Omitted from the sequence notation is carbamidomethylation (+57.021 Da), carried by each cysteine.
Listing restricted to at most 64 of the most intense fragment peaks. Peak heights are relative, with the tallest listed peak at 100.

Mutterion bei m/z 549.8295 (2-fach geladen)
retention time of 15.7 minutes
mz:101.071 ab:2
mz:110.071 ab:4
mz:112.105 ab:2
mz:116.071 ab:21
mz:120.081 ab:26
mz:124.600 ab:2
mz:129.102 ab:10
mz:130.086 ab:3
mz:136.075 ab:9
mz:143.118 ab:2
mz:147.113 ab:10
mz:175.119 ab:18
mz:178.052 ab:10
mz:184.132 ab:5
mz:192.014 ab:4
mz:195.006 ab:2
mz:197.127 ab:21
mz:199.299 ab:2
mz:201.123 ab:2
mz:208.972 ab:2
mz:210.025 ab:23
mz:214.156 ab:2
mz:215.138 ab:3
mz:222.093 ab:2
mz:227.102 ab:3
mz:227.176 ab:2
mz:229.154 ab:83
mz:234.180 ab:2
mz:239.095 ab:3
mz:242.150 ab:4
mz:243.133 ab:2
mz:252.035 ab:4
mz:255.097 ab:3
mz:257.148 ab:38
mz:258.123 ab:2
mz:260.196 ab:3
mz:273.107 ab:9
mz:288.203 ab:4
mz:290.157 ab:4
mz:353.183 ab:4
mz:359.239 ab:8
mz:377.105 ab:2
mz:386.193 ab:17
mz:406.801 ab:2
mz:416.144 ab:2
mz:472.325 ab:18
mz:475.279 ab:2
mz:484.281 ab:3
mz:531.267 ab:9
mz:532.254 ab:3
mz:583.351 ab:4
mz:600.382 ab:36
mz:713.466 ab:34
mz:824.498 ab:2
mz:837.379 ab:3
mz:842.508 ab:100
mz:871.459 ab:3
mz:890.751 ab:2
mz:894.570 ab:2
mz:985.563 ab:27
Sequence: IE[Methyl]EIQLALR
Chance of being right: 0.90
Modified residues: methylation on E2
Calculated mass: 1097.6445 Da
Mass error: -0.0 ppm
Bonds covered: 8 of 8
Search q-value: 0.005
From protein: Vacuolar proton translocating ATPase 100 kDa subunit (vatM, Q54E04)
Location: 344-352
Precursor neutral mass: 1097.644 Da
Annotation: y7 842.508, a2 229.154, b2 257.148, y5 600.382, y6 713.466, y8 985.563, y4 472.325, y1 175.119, b3 386.193, internal E[Methyl]E 273.107, y3 359.239, internal IQ 242.150, y5-NH3 583.351, y2 288.203, internal E[Methyl]E-H2O 255.097, internal EI-CO 215.138, y8-H2O(2+) 484.281, y7-H2O 824.498, internal IQ-CO 214.156, internal EI 243.133, Imm-Q 101.071

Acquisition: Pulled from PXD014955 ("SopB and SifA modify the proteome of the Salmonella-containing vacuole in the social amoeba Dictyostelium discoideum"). The study covers Dictyostelium discoideum and Salmonella enterica subsp. enterica serovar Typhimurium str. 14028S. The study asks how the Salmonella Typhimurium effectors SopB and SifA remodel the Salmonella-containing vacuole in the amoeba Dictyostelium discoideum. Fractions enriched in the vacuoles were isolated from amoebae infected with wild-type, sopB or sifA bacteria and analysed by gel-fractionated shotgun proteomics. Proteolysis: trypsin. Tandem mass spectra were obtained on Q Exactive by means of HCD fragmentation.